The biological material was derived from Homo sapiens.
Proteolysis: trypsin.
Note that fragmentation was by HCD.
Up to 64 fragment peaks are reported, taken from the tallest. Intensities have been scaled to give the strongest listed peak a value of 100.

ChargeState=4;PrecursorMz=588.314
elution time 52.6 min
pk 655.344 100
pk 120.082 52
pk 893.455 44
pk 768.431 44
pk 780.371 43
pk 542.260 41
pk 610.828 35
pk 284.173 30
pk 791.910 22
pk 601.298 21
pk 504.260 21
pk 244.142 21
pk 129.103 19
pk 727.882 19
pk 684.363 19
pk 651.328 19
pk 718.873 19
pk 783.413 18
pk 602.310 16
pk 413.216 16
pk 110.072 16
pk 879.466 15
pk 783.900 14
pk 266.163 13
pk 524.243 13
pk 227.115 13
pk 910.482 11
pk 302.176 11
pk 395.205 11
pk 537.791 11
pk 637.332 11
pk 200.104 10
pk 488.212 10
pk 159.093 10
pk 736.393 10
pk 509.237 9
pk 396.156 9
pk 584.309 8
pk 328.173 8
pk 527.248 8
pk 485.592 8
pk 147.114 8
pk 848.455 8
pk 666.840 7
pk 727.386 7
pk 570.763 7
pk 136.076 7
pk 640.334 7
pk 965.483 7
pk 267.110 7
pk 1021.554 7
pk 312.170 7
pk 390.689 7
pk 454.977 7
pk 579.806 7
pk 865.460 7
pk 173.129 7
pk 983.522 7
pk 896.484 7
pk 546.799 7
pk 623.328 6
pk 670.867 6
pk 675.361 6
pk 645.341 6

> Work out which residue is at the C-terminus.
K, that is, lysine.

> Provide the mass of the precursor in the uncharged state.
The m/z less the proton mass (1.00728), all multiplied by 4, is 2349.227 Da.

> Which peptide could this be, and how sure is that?
SRPYFELKAQFSQILEEHK
Probability: 99%

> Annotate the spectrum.
110.072: Imm-H, 120.082: Imm-F, 129.103: y1-H2O, 136.076: Imm-Y, 147.114: y1, 200.104: int(AQ), 227.115: b2-NH3, 244.142: b2, 266.163: y2-H2O, 267.110: int(EH), 284.173: y2, 328.173: y5 2+, 390.689: b6 2+, 395.205: y3-H2O, 396.156: int(EEH), 413.216: y3, 485.592: b12 3+, 504.260: b4, 509.237: int(LEEH), 537.791: b9-H2O 2+, 542.260: y4, 546.799: b9 2+, 602.310: b10-NH3 2+, 610.828: b10 2+, 637.332: y5-H2O, 651.328: b5, 655.344: y5, 675.361: b11-H2O 2+, 684.363: b11 2+, 718.873: b12-H2O 2+, 727.882: b12 2+, 768.431: y6, 780.371: b6, 791.910: b13 2+, 848.455: b14 2+, 865.460: a7, 879.466: y7-NH3, 893.455: b7, 896.484: y7, 983.522: y8, 1021.554: b8

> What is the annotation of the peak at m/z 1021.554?
At m/z 1021.554: b8, corresponding to the first 8 residues (SRPYFELK), charge 1+.